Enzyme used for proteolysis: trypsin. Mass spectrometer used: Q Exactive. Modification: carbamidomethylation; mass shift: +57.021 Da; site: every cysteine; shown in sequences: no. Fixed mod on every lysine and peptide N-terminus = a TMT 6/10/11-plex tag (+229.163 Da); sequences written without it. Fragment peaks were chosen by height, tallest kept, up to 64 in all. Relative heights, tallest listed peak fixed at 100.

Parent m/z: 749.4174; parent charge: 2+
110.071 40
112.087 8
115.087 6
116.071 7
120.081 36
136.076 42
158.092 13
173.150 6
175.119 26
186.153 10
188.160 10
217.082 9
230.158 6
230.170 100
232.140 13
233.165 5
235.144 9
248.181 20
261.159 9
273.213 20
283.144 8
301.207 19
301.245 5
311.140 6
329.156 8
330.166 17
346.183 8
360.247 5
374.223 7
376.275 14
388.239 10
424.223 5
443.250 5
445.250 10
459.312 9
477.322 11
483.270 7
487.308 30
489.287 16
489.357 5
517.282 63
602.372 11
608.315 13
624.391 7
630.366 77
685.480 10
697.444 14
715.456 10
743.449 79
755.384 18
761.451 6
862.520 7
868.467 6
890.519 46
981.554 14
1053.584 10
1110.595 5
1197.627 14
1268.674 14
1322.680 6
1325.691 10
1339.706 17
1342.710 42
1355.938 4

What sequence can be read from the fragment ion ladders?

Since the precursor at m/z 749.4174 has charge 2+, its neutral mass is 1496.820 Da.

Here is the y series, read from the C-terminus and starting from water plus a proton (19.018):
y1 175.119: +156.101 = R
y2 232.140: +57.021 = G
y3 346.183: +114.043 = N
y4 445.250: +99.067 = V
y5 608.315: +163.065 = Y
y6 755.384: +147.069 = F
y7 868.467: +113.083 = L/I
y8 981.554: +113.087 = L/I
y9 1110.595: +129.041 = E
y10 1197.627: +87.032 = S
What is left from the last y ion to MH+: 300.20 = A with the terminal +229.16

In the b series, reading runs from the N-terminus and begins at a proton (1.007):
b1 301.207: +300.200 = A with the terminal +229.16
b2 388.239: +87.032 = S
b3 517.282: +129.043 = E
b4 630.366: +113.084 = L/I
b5 743.449: +113.083 = L/I
b6 890.519: +147.070 = F
b7 1053.584: +163.065 = Y

The peptide that matches is ASELLFYVNGR, with a calculated mass of 1496.819 Da. The steps do not tell L from I, so the letters chosen there are not shown by the ladders.

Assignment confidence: 99%
Ion assignments: {"112.087": "imm. R-NH3", "120.081": "imm. F", "136.076": "imm. Y", "158.092": "y(1)-NH3", "175.119": "y(1)", "217.082": "int(SE)", "230.170": "tag ion", "232.140": "y(2)", "233.165": "int(LF-CO)", "261.159": "int(LF)", "273.213": "a(1)", "283.144": "int(FY-CO)", "301.207": "b(1)", "311.140": "int(FY)", "329.156": "y(3)-NH3", "330.166": "int(SEL)", "346.183": "y(3)", "360.247": "a(2)", "388.239": "b(2)", "424.223": "int(LFY)", "443.250": "int(SELL)", "445.250": "y(4)", "489.287": "a(3)", "517.282": "b(3)", "602.372": "a(4)", "608.315": "y(5)", "630.366": "b(4)", "715.456": "a(5)", "743.449": "b(5)", "755.384": "y(6)", "862.520": "a(6)", "868.467": "y(7)", "890.519": "b(6)", "981.554": "y(8)", "1053.584": "b(7)", "1110.595": "y(9)", "1197.627": "y(10)"}